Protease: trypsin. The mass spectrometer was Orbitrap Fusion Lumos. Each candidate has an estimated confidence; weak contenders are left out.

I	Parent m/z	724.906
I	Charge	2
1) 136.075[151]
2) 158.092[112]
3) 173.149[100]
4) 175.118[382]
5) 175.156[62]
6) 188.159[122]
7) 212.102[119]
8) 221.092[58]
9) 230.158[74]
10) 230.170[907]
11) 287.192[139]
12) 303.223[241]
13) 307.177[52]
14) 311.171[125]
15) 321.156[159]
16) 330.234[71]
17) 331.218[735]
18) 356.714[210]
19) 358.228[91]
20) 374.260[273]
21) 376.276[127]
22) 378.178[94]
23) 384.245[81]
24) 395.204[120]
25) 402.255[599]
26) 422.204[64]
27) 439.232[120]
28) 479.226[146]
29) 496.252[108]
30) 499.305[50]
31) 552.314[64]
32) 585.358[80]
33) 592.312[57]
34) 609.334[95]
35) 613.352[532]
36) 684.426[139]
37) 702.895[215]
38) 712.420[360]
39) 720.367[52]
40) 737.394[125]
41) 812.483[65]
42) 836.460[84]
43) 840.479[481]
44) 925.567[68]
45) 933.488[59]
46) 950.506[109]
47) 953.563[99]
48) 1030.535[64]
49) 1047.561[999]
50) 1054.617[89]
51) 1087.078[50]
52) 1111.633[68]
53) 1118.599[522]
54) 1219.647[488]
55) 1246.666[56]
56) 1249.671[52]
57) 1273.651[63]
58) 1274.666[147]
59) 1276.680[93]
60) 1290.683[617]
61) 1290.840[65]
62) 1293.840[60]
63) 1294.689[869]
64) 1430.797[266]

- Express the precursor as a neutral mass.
  Subtract 1.00728 from the m/z and multiply the result by 2: 1447.797 Da.

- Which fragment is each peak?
  175.12: y1; 395.20: y3; 496.25: y4; 609.33: y5; 737.39: y6; 836.46: y7; 950.51: y8; 1047.56: y9; 1118.60: y10; 331.22: b1; 402.26: b2; 499.31: b3; 613.35: b4; 712.42: b5; 840.48: b6; 953.56: b7; 1054.62: b8; 1111.63: b9; 158.09: y1-NH3; 321.16: y2-NH3; 378.18: y3-NH3; 479.23: y4-NH3; 592.31: y5-NH3; 720.37: y6-NH3; 933.49: y8-NH3; 1030.54: y9-NH3; 384.25: b2-H2O; 303.22: a1; 374.26: a2; 585.36: a4; 684.43: a5; 812.48: a6; 925.57: a7; 212.10: internal PN; 221.09: internal GY; 311.17: internal PNV; 439.23: internal PNVQ; 552.31: internal PNVQL; 136.08: Imm-Y; 230.17: tag ion

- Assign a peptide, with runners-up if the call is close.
  [+229.1629]-TAPNVQLTGYR (0.99)

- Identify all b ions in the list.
  b1, b2, b3, b4, b5, b6, b7, b8 and b9.